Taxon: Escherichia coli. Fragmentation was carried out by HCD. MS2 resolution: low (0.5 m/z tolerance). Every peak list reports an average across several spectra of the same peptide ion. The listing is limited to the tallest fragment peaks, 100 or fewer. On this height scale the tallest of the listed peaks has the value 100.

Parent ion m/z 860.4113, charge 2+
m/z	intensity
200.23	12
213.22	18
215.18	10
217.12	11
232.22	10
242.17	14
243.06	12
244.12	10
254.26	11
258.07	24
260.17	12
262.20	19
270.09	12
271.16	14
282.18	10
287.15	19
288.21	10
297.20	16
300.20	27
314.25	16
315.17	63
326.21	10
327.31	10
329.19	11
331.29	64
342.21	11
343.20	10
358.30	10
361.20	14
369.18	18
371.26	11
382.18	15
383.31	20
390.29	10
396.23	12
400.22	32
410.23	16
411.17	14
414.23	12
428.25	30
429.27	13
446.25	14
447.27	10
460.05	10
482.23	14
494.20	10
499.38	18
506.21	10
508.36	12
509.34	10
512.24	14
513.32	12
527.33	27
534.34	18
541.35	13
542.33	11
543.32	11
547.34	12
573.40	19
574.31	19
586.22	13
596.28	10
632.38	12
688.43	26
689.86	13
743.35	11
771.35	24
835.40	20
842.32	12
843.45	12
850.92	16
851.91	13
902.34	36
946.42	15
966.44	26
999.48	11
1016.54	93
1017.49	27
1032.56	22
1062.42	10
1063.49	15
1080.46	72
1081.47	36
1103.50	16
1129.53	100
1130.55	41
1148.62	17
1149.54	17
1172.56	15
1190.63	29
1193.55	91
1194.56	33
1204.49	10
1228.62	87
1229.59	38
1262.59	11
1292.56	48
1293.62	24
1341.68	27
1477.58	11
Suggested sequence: GAGEIVLNMM(+15.99)NQDGVR (confidence 0.98)
Mods: oxidation on M10
Monoisotopic mass: 1718.8080 Da
Share of listed intensity explained: 42%
From protein: Imidazole glycerol phosphate synthase subunit HisF (hisF, P60664)
Protein positions: 170-185
Order not shown by the fragments: G1-E4, G14-R16
Fragment annotation: 1129.53 (b11-NH3) | 1193.55 (y10) | 1080.46 (y9) | 331.29 (y3) | 315.17 (b4) | 1292.56 (y11) | 1130.55 (b11-NH3 13C) | 1081.47 (y9 13C) | 1194.56 (y10 13C) | 400.22 (a5) | 428.25 (b5) | 527.33 (b6) | 966.44 (y8) | 688.43 (y6) | 1293.62 (y11 13C) | 1032.56 (b10) | 835.40 (y7) | 574.31 (y5) | 287.15 (a4) | 499.38 (a6) | 410.23 (b5-H2O) | 314.25 (y3-NH3) | 297.20 (b4-H2O) | 1063.49 (y9-NH3) | 446.25 (y4)